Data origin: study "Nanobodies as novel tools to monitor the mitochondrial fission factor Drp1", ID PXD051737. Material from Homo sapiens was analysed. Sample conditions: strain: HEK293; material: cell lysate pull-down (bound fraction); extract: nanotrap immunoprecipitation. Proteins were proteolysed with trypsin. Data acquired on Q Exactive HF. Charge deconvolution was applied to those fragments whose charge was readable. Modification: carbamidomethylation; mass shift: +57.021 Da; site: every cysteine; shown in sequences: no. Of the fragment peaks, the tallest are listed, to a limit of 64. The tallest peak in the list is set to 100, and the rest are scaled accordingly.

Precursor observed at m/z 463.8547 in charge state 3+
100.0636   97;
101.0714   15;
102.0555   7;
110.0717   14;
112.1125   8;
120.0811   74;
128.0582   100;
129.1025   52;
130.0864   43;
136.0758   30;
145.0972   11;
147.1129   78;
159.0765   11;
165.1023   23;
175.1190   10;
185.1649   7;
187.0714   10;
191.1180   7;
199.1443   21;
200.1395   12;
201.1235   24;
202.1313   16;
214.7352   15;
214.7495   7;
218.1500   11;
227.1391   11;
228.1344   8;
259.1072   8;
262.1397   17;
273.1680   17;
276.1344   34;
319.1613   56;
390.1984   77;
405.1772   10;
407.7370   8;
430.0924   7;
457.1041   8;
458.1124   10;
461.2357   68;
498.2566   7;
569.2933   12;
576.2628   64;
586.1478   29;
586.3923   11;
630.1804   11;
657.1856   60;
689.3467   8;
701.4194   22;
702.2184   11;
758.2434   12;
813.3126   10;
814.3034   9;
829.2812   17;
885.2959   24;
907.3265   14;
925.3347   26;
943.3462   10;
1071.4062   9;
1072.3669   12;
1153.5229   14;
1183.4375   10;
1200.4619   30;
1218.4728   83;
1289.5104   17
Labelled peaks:
immonium Q	101.0714
immonium F	120.0811
y1-H2O	129.1025
y1-NH3	130.0864
a2	145.0972
y1	147.1129
y2	262.1397
y3	319.1613
y4	390.1984
y5	461.2357
y6	576.2628
y7	689.3467
Likeliest peptide: TAFQEALDAAGDK plus an iron(III) ion in place of three protons (+52.911 Da), site not determined, fairly high
Protein: Thioredoxin (TXN, P10599)
Residues: 9-21
Precursor neutral mass: 1388.542 Da